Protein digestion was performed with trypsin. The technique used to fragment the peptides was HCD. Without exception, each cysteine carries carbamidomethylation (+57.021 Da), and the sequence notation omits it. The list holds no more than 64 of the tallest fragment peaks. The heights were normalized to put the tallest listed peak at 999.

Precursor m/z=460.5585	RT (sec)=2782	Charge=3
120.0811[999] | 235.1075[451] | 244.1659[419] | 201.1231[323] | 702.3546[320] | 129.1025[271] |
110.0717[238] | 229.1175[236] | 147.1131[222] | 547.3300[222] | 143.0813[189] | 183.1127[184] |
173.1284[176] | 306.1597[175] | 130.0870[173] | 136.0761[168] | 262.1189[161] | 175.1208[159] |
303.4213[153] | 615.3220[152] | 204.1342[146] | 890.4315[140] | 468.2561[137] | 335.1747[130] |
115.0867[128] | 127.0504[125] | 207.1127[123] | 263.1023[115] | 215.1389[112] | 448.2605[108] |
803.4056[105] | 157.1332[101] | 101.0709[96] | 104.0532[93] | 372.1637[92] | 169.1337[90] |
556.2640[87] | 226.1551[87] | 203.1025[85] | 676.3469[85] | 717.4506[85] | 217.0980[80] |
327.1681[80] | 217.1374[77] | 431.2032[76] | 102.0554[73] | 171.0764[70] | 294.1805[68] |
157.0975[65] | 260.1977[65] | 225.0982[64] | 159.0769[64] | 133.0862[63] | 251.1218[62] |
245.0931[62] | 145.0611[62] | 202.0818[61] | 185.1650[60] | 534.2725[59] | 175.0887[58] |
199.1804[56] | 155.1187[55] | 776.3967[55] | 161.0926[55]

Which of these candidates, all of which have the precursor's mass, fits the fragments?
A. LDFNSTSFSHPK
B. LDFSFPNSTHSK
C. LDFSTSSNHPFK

Option A, LDFNSTSFSHPK. Matches (b and y ions) = 8 for A, 2 for B and 3 for C.

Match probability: 0.99
Explained peaks:
imm. H 110.0717
imm. F 120.0811
y1-H2O 129.1025
y1-NH3 130.0870
y1 147.1131
a2 201.1231
y2-H2O 226.1551
b2 229.1175
y2 244.1659
internal-FSH 372.1637
y4 468.2561
y5 615.3220
y6 702.3546
y7 803.4056
y8 890.4315